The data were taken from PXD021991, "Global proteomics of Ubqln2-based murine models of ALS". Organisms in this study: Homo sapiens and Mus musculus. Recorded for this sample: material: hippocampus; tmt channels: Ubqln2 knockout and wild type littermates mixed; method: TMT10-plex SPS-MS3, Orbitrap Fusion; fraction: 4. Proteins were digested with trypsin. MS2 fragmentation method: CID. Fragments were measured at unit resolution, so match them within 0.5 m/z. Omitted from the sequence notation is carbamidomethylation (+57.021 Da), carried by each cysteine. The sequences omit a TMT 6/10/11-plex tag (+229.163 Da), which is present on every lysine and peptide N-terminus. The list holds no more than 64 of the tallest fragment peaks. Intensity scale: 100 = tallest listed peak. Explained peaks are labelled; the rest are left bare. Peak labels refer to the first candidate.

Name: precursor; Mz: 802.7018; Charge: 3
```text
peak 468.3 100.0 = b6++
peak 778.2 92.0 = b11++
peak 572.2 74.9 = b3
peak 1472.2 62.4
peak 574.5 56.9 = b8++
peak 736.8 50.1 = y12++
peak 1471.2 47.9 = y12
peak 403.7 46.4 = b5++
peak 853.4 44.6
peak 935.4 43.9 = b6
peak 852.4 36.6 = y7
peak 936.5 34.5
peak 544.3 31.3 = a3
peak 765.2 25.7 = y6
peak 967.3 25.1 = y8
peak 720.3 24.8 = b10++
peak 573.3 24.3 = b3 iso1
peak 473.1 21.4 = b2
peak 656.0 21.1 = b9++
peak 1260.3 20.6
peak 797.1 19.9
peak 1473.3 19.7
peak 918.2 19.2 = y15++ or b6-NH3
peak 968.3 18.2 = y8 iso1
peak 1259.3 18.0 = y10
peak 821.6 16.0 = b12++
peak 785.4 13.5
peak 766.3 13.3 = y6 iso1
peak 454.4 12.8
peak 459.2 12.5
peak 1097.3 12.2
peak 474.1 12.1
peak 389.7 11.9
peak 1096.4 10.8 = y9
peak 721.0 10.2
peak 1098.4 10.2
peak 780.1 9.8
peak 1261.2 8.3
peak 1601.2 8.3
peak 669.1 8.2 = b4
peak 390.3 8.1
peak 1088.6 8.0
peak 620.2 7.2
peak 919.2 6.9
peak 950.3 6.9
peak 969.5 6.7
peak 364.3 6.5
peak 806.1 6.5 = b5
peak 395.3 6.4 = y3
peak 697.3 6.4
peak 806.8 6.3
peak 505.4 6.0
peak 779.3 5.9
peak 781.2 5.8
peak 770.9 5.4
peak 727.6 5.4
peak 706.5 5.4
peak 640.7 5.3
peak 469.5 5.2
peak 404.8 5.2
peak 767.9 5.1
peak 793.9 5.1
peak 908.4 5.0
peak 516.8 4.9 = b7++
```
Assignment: ENVPHEPDYEDSPCLYGR (prob. 99%)
Precursor mass error: +1.6 ppm; Share of listed intensity explained: 65%; Bond coverage: 12 of 17; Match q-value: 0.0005; From protein: Phosphatase and actin regulator 1 (Phactr1, Q2M3X8); Protein's organism: Mus musculus; Precursor neutral mass: 2405.084 Da; Stretches of unproven order: E1-N2, P13-L15, Y16-R18